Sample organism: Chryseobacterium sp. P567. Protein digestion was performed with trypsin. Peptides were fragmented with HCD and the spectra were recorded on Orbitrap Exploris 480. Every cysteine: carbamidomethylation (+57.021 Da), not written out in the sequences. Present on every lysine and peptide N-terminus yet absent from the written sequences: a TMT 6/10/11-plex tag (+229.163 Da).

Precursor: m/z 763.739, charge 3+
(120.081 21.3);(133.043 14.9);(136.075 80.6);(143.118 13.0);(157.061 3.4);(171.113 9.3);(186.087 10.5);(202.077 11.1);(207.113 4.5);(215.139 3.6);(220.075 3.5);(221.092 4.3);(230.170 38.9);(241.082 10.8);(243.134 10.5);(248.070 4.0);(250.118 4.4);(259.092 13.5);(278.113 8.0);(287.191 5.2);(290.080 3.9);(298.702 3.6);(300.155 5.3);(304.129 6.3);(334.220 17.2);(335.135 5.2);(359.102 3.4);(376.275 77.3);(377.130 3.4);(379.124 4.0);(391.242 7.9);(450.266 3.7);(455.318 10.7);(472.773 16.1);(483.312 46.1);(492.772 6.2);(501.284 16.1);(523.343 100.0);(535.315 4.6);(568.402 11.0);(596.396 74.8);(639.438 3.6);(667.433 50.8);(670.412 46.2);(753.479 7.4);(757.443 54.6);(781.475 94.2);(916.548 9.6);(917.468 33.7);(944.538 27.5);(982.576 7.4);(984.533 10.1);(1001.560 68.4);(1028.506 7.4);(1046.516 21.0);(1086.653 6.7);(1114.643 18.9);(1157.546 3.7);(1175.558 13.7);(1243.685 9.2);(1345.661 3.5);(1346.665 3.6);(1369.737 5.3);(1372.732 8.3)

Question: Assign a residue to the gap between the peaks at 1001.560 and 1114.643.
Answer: They sit 113.083 apart, and that matches leucine or isoleucine (L/I) (residue mass 113.084).

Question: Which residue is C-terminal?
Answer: Lysine (K).

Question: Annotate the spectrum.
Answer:
| m/z | ion |
|---|---|
| 376.275 | y1 |
| 523.343 | y2 |
| 670.412 | y3 |
| 757.443 | y4 |
| 917.468 | y5 |
| 1046.516 | y6 |
| 1175.558 | y7 |
| 1345.661 | y9 |
| 287.191 | b1 |
| 483.312 | b3 |
| 596.396 | b4 |
| 667.433 | b5 |
| 781.475 | b6 |
| 944.538 | b7 |
| 1001.560 | b8 |
| 1114.643 | b9 |
| 1243.685 | b10 |
| 1372.732 | b11 |
| 1028.506 | y6-H2O |
| 1157.546 | y7-H2O |
| 984.533 | b8-NH3 |
| 455.318 | a3 |
| 568.402 | a4 |
| 639.438 | a5 |
| 753.479 | a6 |
| 916.548 | a7 |
| 1086.653 | a9 |
| 143.118 | internal GL-CO |
| 171.113 | internal GL |
| 186.087 | internal AN |
| 215.139 | internal LE-CO |
| 220.075 | internal CS-CO |
| 221.092 | internal YG |
| 241.082 | internal EE-H2O |
| 243.134 | internal LE |
| 248.070 | internal CS |
| 250.118 | internal NY-CO |
| 259.092 | internal EE |
| 278.113 | internal NY |
| 290.080 | internal EC |
| 300.155 | internal GLE |
| 335.135 | internal NYG |
| 120.081 | immonium F |
| 133.043 | immonium C(cam) |
| 136.075 | immonium Y |
| 230.170 | whole tag |
| 1346.665 | y9 isotope |

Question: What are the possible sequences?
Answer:
#1 GPVIANYGLEECSFFK (confident, 99%)